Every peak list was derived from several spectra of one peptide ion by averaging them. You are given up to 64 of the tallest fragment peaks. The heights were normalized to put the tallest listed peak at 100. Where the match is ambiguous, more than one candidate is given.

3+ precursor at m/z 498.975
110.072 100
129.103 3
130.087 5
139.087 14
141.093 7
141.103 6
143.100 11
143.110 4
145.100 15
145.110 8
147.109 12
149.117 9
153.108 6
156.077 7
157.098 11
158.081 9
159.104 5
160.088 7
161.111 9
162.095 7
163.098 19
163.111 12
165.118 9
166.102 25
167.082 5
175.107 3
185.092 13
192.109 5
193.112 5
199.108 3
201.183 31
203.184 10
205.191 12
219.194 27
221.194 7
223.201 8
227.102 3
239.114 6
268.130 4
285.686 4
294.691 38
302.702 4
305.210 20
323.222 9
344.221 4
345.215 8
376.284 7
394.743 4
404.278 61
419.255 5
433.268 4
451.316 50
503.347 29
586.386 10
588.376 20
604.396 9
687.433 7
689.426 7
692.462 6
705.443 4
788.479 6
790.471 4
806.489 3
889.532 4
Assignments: 110.072 is Imm-H | 239.114 is int TH | 294.691 is y2^2 | 305.210 is tag ion | 345.215 is y3^2 | 376.284 is a1 | 404.278 is b1 | 451.316 is y1 | 503.347 is b2 | 586.386 is b3-H2O | 588.376 is y2 | 604.396 is b3 | 687.433 is b4-H2O | 689.426 is y3 | 705.443 is b4 | 788.479 is b5-H2O | 790.471 is y4 | 806.489 is b5 | 889.532 is b6-H2O
Likeliest peptide: (itraq8)-VVTTTTHK(itraq8)
Chance of being right: 0.99
Formula: C52[13C]14H115N17[15N]2O19
Theoretical neutral mass: 1493.9027 Da
Cleavages seen: 7 of 7
Taxon: Escherichia coli

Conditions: This one is from Escherichia coli. Peptide fragmentation: HCD.